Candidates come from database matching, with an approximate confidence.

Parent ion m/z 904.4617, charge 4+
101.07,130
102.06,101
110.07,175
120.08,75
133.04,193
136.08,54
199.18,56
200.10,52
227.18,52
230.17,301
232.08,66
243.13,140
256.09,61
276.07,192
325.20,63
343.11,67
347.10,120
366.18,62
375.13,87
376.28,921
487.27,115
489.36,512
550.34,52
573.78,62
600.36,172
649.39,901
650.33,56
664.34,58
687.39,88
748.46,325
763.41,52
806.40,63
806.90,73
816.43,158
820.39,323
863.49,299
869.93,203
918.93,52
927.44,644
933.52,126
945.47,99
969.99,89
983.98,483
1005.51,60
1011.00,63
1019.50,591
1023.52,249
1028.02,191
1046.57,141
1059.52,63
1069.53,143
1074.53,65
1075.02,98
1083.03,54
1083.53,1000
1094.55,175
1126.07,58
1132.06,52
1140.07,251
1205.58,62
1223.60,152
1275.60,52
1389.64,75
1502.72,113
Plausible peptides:
* (+229.16)-GAEISEENSEGGLHVDLAQIIEAC(+57.02)DVC(+57.02)LK(+229.16) - 99%
Chemical formula: C147[13C]8H254N38[15N]2O54S2
Precursor error: +4.6 ppm
Explained intensity: 86%
Cleavages seen: 24 of 28
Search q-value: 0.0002
Source protein: Eukaryotic translation initiation factor 3 subunit M (Eif3m, A6HNV6)
Protein positions: 26-54
Order taken from the database: G1-E3, S9-E10
Matched peaks: 1083.53 (b19^2+); 376.28 (y1); 649.39 (y3); 927.44 (b16^2+); 1019.50 (b18^2+); 489.36 (y2); 983.98 (b17^2+); 748.46 (y4); 820.39 (b14^2+); 230.17 (whole tag); 863.49 (y5); 1140.07 (b20^2+); 1023.52 (y6); 869.93 (b15^2+); 133.04 (imm C(cam)); 276.07 (C(+57.02)D internal); 110.07 (imm H); 1094.55 (y7); 600.36 (b4); 816.43 (b6); 1223.60 (y8); 243.13 (EI internal); 101.07 (imm Q); 347.10 (AC(+57.02)D internal); 487.27 (b3); 1502.72 (b13); 102.06 (imm E); 945.47 (b7); 1075.02 (b19-NH3^2+); 687.39 (b5); 375.13 (C(+57.02)DV internal); 1389.64 (b12); 232.08 (AC(+57.02) internal); 1074.53 (b19-H2O^2+); 1059.52 (b8); 1011.00 (b18-NH3^2+); 325.20 (y3^2+); 1205.58 (y8-H2O); 1005.51 (y6-H2O); 199.18 (II-CO internal); 227.18 (II internal); 200.10 (AQ internal); 918.93 (b16-NH3^2+); 1275.60 (b10)

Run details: Source organism: Rattus norvegicus. Sample details: strain: INS-1E; material: cell lysate; medium: Krebs-Ringer bicarbonate HEPES buffer; extract: TiO2 phosphopeptide-enriched; multiplexed conditions: high glucose 16.7 mM and low glucose 2.5 mM at 5, 30 and 60 min. Digestion of the proteins employed trypsin. The data come from LTQ Orbitrap Elite.